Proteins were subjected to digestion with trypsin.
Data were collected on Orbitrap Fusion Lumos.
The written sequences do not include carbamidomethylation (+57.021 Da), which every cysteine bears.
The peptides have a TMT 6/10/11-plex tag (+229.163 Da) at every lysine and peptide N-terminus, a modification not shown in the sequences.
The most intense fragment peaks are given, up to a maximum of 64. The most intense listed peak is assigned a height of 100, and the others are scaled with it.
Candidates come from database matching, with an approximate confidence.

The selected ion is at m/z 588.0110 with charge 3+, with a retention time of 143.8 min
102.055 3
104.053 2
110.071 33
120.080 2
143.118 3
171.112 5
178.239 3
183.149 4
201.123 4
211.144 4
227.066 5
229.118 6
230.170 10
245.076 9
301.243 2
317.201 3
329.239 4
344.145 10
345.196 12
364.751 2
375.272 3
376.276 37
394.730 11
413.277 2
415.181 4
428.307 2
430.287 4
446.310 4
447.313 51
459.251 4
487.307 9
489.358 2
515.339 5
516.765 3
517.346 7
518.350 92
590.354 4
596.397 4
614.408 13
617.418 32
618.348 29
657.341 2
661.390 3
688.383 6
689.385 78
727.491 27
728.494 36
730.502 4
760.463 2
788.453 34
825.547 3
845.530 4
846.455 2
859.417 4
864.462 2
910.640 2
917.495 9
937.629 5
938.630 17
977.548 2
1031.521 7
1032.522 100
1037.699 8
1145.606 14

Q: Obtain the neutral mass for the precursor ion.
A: 1761.011 Da, calculated as (m/z − 1.00728) × 3.

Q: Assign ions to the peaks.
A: {"y1 +K": 376.276, "y2 +A": 447.313, "y3 +A": 518.350, "y4 +V": 617.418, "y5 +L": 730.502, "y6 +D": 845.530, "b1 +S": 317.201, "b2 +L": 430.287, "b3 +G": 487.307, "b4 +M": 618.348, "b5 +A": 689.385, "b6 +V": 788.453, "b7 +E": 917.495, "b8 +D": 1032.522, "b9 +L": 1145.606, "a4": 590.354, "a5": 661.390, "a6": 760.463, "int. LG-CO": 143.118, "int. LG": 171.112, "int. VE-CO": 201.123, "int. ED-H2O": 227.066, "int. VE": 229.118, "int. ED": 245.076, "int. VED": 344.145, "int. AVED": 415.181, "E immonium": 102.055, "M immonium": 104.053, "intact tag": 230.170}

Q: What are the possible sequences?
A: SLGMAVEDLVAAK (99%)

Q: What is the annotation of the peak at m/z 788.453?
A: m/z 788.453 corresponds to b6, i.e. the first 6 residues (SLGMAV), charge 1+.